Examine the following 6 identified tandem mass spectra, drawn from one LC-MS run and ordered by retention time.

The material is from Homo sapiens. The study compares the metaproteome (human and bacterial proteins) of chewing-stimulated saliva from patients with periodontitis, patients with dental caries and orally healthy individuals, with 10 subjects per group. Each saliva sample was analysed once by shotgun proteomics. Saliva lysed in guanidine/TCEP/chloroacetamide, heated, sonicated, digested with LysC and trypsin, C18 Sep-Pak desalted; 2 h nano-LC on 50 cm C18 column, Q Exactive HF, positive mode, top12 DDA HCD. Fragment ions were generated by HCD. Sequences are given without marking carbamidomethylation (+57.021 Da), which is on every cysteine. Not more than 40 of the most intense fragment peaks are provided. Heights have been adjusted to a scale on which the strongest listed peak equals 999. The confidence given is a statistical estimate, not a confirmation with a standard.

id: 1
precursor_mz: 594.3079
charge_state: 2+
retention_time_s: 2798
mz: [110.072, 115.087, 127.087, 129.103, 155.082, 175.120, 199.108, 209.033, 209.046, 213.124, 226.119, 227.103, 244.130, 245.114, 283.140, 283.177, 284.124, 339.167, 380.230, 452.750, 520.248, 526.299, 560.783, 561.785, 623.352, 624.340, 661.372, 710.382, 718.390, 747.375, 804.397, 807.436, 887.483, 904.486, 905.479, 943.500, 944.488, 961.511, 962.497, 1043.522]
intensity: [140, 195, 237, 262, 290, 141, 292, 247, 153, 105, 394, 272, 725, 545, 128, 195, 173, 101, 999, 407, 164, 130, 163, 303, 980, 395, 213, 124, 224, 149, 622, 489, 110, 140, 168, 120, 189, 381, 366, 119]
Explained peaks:
| m/z | ion |
|---|---|
| 244.130 | y2 |
| 526.299 | y5 |
| 623.352 | y6 |
| 710.382 | y7 |
| 807.436 | y8 |
| 904.486 | y9 |
| 452.750 | y9^2 |
| 961.511 | y10 |
| 227.103 | b2 |
| 284.124 | b3 |
| 944.488 | b10 |
| 226.119 | y2-H2O |
| 943.500 | y10-H2O |
| 199.108 | a2 |
| 283.177 | int PGK |
| 339.167 | int GPPS |
| 380.230 | int PPGK |
Suggested sequence: PQ(deam)GPPSPPGKPQ, 0.95

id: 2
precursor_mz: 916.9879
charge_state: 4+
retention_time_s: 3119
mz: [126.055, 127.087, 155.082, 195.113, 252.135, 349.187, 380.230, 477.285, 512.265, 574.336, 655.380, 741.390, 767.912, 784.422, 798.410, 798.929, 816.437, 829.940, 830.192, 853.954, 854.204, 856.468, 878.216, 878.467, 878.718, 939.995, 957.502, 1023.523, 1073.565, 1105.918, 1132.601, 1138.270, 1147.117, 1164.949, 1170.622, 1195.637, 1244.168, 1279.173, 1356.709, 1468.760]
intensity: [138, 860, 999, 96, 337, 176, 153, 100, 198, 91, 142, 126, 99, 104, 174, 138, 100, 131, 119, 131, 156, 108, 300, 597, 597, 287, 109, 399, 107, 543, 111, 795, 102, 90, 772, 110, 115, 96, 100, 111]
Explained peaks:
| m/z | ion |
|---|---|
| 741.390 | y8 |
| 798.410 | y9 |
| 1023.523 | y11 |
| 512.265 | y11^2 |
| 798.929 | y17^2 |
| 939.995 | y20^2 |
| 1279.173 | y27^2 |
| 1468.760 | y31^2 |
| 1073.565 | y34^3 |
| 1105.918 | y35^3 |
| 1138.270 | y36^3 |
| 853.954 | y36^4 |
| 1170.622 | y37^3 |
| 878.216 | y37^4 |
| 155.082 | b2 |
| 252.135 | b3 |
| 349.187 | b4 |
| 127.087 | a2 |
| 195.113 | int PP |
| 380.230 | int PPGK |
| 477.285 | int PPPGK |
| 574.336 | int PPPPGK |
| 854.204 | y36^4 M+1 |
| 878.467 | y37^4 M+1 |
| 878.718 | y37^4 M+2 |
Suggested sequence: GPPPPPGKPQGPPPQGGNKPQGPPPPGKPQGPPAQGGSK picked at isotope +1, 0.90

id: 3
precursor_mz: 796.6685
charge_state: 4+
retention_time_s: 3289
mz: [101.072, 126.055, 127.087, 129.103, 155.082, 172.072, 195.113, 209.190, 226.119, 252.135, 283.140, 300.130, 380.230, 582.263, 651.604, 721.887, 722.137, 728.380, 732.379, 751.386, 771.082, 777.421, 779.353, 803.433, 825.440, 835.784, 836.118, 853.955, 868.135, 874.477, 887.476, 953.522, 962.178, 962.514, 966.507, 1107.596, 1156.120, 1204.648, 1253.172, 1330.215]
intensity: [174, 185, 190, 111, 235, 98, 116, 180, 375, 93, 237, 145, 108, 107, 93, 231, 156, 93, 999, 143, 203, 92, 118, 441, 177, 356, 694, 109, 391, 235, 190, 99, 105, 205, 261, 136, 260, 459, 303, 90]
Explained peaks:
| m/z | ion |
|---|---|
| 777.421 | y8 |
| 874.477 | y9 |
| 825.440 | y17^2 |
| 853.955 | y18^2 |
| 966.507 | y20^2 |
| 1107.596 | y23^2 |
| 1156.120 | y24^2 |
| 771.082 | y24^3 |
| 1204.648 | y25^2 |
| 803.433 | y25^3 |
| 1253.172 | y26^2 |
| 835.784 | y26^3 |
| 868.135 | y27^3 |
| 1330.215 | y28^2 |
| 962.178 | y30^3 |
| 721.887 | y30^4 |
| 172.072 | b2 |
| 300.130 | b3 |
| 582.263 | b6 |
| 129.103 | y1-H2O |
| 380.230 | y4-H2O |
| 127.087 | int GP-CO |
| 155.082 | int GP |
| 195.113 | int PP |
| 226.119 | int QP |
| 252.135 | int GPP |
| 283.140 | int PQG |
| 101.072 | imm Q |
| 722.137 | y30^4 M+1 |
| 836.118 | y26^3 M+1 |
| 962.514 | y30^3 M+1 |
Suggested sequence: GNQPQGPPPPPGKPQGPPPQGGNKPQGPPPPGK, 0.90

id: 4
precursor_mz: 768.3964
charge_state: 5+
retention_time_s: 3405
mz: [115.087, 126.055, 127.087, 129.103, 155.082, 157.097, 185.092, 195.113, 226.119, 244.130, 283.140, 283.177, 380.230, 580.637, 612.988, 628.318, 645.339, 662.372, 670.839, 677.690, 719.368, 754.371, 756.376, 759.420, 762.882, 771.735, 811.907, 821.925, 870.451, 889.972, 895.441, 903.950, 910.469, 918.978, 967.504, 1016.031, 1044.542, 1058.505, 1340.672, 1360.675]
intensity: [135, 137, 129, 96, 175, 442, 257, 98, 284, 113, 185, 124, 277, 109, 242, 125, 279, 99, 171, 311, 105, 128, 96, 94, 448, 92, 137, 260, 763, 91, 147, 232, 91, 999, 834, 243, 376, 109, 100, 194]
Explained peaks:
| m/z | ion |
|---|---|
| 244.130 | y2 |
| 628.318 | y6 |
| 756.376 | y7 |
| 1360.675 | y13 |
| 821.925 | y16^2 |
| 870.451 | y17^2 |
| 580.637 | y17^3 |
| 918.978 | y18^2 |
| 612.988 | y18^3 |
| 967.504 | y19^2 |
| 645.339 | y19^3 |
| 1016.031 | y20^2 |
| 677.690 | y20^3 |
| 1044.542 | y21^2 |
| 771.735 | y23^3 |
| 185.092 | b2 |
| 762.882 | b16^2 |
| 903.950 | b19^2 |
| 226.119 | y2-H2O |
| 910.469 | y18-NH3^2 |
| 754.371 | b16-NH3^2 |
| 895.441 | b19-NH3^2 |
| 157.097 | a2 |
| 127.087 | int PG-CO |
| 155.082 | int PG |
| 195.113 | int PP |
| 283.140 | int PQG |
| 283.177 | int PGK |
| 380.230 | int PPGK |
Suggested sequence: SPPGKPQGPPPQGGNQPQGPPPPPGKPQGPPQQGGNRPQ picked at isotope +1, 0.90

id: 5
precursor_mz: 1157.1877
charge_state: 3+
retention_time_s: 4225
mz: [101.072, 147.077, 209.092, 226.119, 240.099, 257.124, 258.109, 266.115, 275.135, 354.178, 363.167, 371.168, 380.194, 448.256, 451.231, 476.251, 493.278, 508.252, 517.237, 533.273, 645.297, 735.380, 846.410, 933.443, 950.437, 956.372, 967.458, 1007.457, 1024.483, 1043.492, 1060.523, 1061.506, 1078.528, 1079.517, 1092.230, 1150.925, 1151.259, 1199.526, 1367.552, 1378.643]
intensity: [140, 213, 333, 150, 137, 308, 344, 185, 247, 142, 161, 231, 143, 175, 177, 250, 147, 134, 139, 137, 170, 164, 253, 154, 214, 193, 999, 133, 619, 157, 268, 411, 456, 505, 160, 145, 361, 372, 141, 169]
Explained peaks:
| m/z | ion |
|---|---|
| 147.077 | y1 |
| 275.135 | y2 |
| 517.237 | y5 |
| 645.297 | y6 |
| 967.458 | y9 |
| 1024.483 | y10 |
| 380.194 | b4 |
| 493.278 | b5 |
| 735.380 | b8 |
| 1078.528 | b11 |
| 257.124 | y2-H2O |
| 258.109 | y2-NH3 |
| 950.437 | y9-NH3 |
| 1007.457 | y10-NH3 |
| 266.115 | b3-NH3 |
| 363.167 | b4-NH3 |
| 476.251 | b5-NH3 |
| 533.273 | b6-NH3 |
| 846.410 | b9-NH3 |
| 933.443 | b10-NH3 |
| 1060.523 | b11-H2O |
| 1061.506 | b11-NH3 |
| 101.072 | a1 |
| 226.119 | int QP |
| 354.178 | int PQQ |
| 371.168 | int GGQQ |
| 451.231 | int PPQQ |
| 508.252 | int PQQGP |
Suggested sequence: QGPPLGGQQSQPSAGDGNQDDGPQQGPPQQGGQQQ picked at isotope +1, 0.85

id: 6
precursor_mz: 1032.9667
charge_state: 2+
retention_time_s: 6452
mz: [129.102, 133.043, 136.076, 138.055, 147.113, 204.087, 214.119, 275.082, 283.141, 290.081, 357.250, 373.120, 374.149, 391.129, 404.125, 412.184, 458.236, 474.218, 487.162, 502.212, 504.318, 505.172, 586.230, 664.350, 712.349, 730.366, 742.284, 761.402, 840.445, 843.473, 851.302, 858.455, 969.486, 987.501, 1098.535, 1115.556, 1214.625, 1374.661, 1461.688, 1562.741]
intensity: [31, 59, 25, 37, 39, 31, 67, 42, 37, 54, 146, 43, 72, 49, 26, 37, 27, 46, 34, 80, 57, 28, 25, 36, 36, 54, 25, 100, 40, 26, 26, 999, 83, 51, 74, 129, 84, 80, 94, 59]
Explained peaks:
| m/z | ion |
|---|---|
| 147.113 | y1 |
| 357.250 | y3 |
| 504.318 | y4 |
| 664.350 | y5 |
| 761.402 | y6 |
| 858.455 | y7 |
| 987.501 | y8 |
| 1115.556 | y9 |
| 1214.625 | y10 |
| 1374.661 | y11 |
| 1461.688 | y12 |
| 1562.741 | y13 |
| 214.119 | b2 |
| 374.149 | b3 |
| 851.302 | b7 |
| 129.102 | y1-H2O |
| 1098.535 | y9-NH3 |
| 586.230 | b5-H2O |
| 275.082 | int NC |
| 290.081 | int CE |
| 373.120 | int CET-H2O |
| 391.129 | int CET |
| 404.125 | int NCE |
| 502.212 | int PPCF |
| 505.172 | int NCET |
| 712.349 | int PPCFPL |
| 133.043 | imm C(cam) |
Suggested sequence: VNCETSCVQQ(deam)PPCFPLK, 0.98